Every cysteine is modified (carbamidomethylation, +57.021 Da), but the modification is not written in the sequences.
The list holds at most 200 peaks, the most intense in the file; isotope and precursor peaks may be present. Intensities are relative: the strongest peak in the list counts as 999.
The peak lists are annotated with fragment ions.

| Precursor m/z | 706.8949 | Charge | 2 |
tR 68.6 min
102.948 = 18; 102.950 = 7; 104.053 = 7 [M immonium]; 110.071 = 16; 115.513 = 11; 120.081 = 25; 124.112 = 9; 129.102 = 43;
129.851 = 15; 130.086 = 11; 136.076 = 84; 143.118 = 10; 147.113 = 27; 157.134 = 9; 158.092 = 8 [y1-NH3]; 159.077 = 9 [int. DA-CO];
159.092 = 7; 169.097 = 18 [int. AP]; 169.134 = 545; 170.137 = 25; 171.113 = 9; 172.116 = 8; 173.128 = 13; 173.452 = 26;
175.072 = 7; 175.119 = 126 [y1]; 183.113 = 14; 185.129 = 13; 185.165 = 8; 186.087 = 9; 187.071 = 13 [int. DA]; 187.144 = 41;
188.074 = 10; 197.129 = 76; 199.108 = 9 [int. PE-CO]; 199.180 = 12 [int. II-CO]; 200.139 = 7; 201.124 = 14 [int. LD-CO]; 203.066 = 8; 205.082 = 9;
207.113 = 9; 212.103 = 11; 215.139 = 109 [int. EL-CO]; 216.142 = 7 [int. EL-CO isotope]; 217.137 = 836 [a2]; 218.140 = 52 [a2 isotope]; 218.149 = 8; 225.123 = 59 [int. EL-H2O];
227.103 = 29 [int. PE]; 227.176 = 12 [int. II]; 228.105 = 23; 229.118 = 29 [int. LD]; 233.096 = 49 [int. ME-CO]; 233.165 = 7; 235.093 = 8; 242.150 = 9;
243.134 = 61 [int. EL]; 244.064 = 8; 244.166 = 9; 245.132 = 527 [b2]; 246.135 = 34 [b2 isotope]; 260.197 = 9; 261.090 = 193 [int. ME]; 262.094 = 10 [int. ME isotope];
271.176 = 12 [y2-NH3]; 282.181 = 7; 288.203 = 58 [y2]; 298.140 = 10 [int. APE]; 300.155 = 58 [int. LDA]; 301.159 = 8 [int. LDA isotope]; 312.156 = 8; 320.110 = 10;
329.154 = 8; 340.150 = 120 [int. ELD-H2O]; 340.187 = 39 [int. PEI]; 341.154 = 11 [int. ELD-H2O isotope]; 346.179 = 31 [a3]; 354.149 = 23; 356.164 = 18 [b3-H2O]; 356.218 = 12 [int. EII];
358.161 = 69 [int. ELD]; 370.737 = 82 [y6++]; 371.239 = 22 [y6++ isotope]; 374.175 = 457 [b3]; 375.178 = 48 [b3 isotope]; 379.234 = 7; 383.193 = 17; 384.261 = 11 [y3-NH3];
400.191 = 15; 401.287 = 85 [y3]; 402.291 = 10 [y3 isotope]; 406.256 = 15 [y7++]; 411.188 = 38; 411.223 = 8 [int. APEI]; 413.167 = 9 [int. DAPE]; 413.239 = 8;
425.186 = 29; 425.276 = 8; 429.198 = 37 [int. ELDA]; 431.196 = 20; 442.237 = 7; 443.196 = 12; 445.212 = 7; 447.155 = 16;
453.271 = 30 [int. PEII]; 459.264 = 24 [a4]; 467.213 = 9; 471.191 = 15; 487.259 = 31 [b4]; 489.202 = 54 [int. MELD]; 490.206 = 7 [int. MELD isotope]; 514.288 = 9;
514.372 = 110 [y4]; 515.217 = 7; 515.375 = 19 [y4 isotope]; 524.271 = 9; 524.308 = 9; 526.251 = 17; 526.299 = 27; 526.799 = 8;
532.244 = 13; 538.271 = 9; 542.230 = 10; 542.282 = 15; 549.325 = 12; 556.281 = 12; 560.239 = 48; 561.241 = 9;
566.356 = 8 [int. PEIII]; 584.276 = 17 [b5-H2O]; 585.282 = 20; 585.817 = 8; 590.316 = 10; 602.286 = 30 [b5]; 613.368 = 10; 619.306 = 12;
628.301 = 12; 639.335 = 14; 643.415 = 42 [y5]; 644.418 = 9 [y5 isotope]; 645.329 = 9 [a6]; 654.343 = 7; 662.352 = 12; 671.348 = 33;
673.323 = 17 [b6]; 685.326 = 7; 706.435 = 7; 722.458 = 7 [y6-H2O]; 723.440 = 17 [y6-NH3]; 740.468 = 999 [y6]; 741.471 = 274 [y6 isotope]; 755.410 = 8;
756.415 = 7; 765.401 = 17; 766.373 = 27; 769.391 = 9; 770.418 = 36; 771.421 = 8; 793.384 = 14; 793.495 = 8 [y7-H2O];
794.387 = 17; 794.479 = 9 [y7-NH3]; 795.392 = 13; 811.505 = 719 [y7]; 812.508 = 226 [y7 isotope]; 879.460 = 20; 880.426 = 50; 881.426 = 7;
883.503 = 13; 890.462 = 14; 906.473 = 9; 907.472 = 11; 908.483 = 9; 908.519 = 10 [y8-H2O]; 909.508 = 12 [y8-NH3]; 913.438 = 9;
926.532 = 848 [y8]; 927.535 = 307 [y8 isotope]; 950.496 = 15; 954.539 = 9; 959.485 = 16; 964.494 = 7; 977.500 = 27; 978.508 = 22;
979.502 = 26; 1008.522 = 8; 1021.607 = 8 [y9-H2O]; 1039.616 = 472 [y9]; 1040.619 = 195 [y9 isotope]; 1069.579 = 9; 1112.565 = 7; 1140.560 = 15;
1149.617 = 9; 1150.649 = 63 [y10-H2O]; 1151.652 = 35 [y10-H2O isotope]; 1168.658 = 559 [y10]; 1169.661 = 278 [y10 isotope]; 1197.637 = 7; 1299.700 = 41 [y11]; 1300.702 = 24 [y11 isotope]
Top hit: LMELDAPEIIIR [99%]
Modified residues: none
Matched intensity: 79%
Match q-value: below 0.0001
Source protein: DNA-directed RNA polymerase subunit beta' (rpoC, A0AA86AKX5)
Location: 292-303
Taxon: Sulfurospirillum multivorans
Observed mass: 1411.775 Da
Order not fixed by the main ion series: none
Probably mixed in: KGTLDFLDSYVDSETSTIK, 3+, precursor 707.02. Ions: 147.113 y1; 260.197 y2; 549.325 y5; 662.352 b6; 765.401 y7; 880.426 y8; 890.462 b8; 977.500 b9; 1140.560 b10

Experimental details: Species in the dataset: Sulfurospirillum multivorans and Sulfurospirillum cavolei NBRC 109482. Sample details: material: cells; extract: crude extract, short SDS gel cleanup. Peptides were produced with trypsin as the protease. Acquired on Orbitrap Fusion with HCD.